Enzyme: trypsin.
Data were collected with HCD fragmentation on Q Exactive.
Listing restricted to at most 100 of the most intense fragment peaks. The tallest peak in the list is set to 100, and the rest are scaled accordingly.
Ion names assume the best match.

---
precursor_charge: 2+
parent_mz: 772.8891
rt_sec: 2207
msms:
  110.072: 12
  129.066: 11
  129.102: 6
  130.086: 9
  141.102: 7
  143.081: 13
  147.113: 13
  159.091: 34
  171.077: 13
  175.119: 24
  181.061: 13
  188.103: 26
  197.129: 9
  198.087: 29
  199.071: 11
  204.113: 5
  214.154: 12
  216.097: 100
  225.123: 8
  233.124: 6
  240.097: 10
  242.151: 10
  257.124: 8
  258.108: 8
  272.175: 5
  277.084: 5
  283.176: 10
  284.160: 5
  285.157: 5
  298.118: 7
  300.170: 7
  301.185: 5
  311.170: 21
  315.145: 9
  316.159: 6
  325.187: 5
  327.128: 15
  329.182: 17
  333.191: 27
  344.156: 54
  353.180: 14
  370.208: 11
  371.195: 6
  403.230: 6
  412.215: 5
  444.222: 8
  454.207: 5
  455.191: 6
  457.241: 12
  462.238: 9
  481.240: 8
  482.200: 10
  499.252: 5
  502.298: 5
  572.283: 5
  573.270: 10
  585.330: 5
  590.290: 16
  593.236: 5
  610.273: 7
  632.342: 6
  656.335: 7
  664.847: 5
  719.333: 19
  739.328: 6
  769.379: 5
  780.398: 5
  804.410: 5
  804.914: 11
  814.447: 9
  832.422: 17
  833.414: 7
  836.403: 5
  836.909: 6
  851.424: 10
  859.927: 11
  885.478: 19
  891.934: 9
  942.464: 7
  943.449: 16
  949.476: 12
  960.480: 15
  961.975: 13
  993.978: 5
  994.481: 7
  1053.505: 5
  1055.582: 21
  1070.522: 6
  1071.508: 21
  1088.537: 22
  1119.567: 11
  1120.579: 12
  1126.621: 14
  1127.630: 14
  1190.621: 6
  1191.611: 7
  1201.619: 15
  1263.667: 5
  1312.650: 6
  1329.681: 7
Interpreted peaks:
- y1+ +K, 147.113
- y2+ +W, 333.191
- y3+ +E, 462.238
- y4+ +Q, 590.290
- y5+ +E, 719.333
- y6+ +L, 832.422
- y7+ +Q, 960.480
- y8+ +Q, 1088.537
- y9+ +I, 1201.619
- y10+ +Q, 1329.681
- b2+ +SQ, 216.097
- b3+ +Q, 344.156
- b4+ +I, 457.241
- y1-H2O+, 129.102
- y1-NH3+, 130.086
- y3-H2O+, 444.222
- y4-H2O+, 572.283
- y4-NH3+, 573.270
- y7-H2O+, 942.464
- y7-NH3+, 943.449
- y8-H2O+, 1070.522
- y8-NH3+, 1071.508
- y10-NH3+, 1312.650
- y10-H2O++, 656.335
- b2-H2O+, 198.087
- b2-NH3+, 199.071
- b3-NH3+, 327.128
- a2+, 188.103
- a3+, 316.159
- int QI-CO, 214.154
- int EQ-H2O, 240.097
- int QI, 242.151
- int QQ, 257.124
- int EQ, 258.108
- int QLE-H2O, 353.180
- int QQI, 370.208
- int QLE, 371.195
- int QQLE, 499.252
- imm. W, 159.091
Suggested sequence: SQQIQQLEQEWK
Probability: 0.99
Competing matches: none found
Mass error: +0.4 ppm | Explained intensity: 54% | Bonds covered: 10 of 11 | Neutral mass: 1543.764 Da | Residues whose order the peaks leave open: S1-Q2